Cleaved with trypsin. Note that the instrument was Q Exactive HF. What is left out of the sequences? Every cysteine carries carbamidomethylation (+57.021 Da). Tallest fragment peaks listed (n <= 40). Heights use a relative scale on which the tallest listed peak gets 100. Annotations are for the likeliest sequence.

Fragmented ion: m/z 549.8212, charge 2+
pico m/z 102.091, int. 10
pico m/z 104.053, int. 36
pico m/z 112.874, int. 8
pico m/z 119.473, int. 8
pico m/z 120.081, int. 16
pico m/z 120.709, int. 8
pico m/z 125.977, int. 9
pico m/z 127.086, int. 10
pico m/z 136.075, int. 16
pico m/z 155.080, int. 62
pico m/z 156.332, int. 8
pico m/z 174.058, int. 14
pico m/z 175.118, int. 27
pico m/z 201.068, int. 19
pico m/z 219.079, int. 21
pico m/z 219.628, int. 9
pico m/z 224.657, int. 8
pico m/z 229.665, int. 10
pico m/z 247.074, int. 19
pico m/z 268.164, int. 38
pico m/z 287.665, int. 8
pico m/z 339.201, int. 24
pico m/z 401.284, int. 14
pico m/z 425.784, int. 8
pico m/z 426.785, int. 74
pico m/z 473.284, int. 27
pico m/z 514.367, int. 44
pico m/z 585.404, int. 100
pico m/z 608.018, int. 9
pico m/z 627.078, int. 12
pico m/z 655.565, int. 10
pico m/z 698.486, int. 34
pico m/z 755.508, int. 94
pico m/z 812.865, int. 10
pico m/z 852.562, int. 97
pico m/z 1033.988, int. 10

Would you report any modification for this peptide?
None to report.

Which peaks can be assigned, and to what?
175.118 y1 +R | 401.284 y3 +LL | 514.367 y4 +I | 585.404 y5 +A | 698.486 y6 +L | 755.508 y7 +G | 852.562 y8 +P | 426.785 y8(2+) | 247.074 b2 +MD | 219.079 a2 | 127.086 internal PG-CO | 155.080 internal PG | 268.164 internal PGL | 339.201 internal PGLA | 104.053 imm(M)

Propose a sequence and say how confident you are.
1. MDPGLAILLR: very high

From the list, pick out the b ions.
b2.

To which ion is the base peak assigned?
You are looking at y5 at m/z 585.404, which corresponds to the last 5 residues (AILLR), charge 1+.

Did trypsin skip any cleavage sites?
No missed cleavages.